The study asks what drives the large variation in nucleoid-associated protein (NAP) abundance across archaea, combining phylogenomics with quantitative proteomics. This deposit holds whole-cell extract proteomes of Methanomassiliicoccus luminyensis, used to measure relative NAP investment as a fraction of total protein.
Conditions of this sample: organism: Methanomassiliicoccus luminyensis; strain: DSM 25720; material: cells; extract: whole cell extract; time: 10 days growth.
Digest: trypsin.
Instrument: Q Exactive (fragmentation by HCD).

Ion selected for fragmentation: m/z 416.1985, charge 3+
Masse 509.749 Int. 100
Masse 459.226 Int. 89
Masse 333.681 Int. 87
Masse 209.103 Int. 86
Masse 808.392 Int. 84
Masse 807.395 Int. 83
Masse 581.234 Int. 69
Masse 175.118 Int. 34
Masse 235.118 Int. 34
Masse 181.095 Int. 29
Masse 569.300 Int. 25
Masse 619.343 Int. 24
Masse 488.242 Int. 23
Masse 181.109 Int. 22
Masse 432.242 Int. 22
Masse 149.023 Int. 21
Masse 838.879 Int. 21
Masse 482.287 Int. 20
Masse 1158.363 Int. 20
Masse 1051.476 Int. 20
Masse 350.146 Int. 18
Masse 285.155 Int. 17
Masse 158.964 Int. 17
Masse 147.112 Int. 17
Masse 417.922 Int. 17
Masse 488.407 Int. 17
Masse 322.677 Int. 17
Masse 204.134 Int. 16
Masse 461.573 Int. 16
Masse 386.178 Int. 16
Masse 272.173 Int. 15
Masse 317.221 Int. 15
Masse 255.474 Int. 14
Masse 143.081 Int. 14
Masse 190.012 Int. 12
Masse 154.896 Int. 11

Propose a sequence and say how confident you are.
HAAEGDPHDIGK
Confidence in the match: very strong

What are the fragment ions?
333.681: y6++
209.103: b2
581.234: b6
569.300: y5
181.109: a2
432.242: y4
350.146: int. DPH
285.155: y5++
147.112: y1
204.134: y2
317.221: y3

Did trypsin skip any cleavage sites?
There are none.

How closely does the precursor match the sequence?
Using the theoretical m/z of 416.1985, one obtains an error of -0.1 ppm.

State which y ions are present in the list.
y1, y2, y3, y4, y5 and y6.